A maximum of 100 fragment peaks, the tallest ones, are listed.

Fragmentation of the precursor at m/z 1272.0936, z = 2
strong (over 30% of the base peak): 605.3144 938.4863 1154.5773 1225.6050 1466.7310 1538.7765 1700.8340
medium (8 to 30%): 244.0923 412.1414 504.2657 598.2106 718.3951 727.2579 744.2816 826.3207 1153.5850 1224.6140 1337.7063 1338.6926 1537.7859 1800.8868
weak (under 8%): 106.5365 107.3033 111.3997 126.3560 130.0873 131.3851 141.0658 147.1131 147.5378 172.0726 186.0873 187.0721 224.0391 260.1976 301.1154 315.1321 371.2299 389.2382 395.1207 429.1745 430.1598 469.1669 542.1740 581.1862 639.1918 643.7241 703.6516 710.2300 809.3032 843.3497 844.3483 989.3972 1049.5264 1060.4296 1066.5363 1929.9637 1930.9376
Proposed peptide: ANENGEEVYAELASQGYITDEIK
Match confidence: 99%
Modified residues: none | Formula: C109H167N27O43 | Precursor error: +0.6 ppm | Cleavages seen: 18 of 22 | Residues the ladder does not order: A1-N2, G5-E7, G16-Y17
Fragment ions: [(130.0873, "y1-NH3"), (147.1131, "y1"), (172.0726, "int NG"), (186.0873, "b2"), (187.0721, "int GE"), (244.0923, "int NE"), (260.1976, "y2"), (301.1154, "int ENG"), (315.1321, "b3"), (371.2299, "y3-H2O"), (389.2382, "y3"), (412.1414, "b4-NH3"), (429.1745, "b4"), (430.1598, "int ENGE"), (469.1669, "b5-NH3"), (504.2657, "y4"), (598.2106, "b6-NH3"), (605.3144, "y5"), (718.3951, "y6"), (727.2579, "b7-NH3"), (744.2816, "b7"), (826.3207, "b8-NH3"), (843.3497, "b8"), (844.3483, "b8 isotope"), (938.4863, "y8"), (989.3972, "b9-NH3"), (1049.5264, "y9-NH3"), (1060.4296, "b10-NH3"), (1066.5363, "y9"), (1153.5850, "y10"), (1224.6140, "y11"), (1337.7063, "y12"), (1466.7310, "y13"), (1537.7859, "y14"), (1700.8340, "y15")]

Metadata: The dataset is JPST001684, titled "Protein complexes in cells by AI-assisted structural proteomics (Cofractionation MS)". Sample species: Bacillus subtilis subsp. subtilis str. 168. Recorded for this sample: strain: 168. The proteins were cleaved with trypsin. The instrument in this experiment was Q Exactive.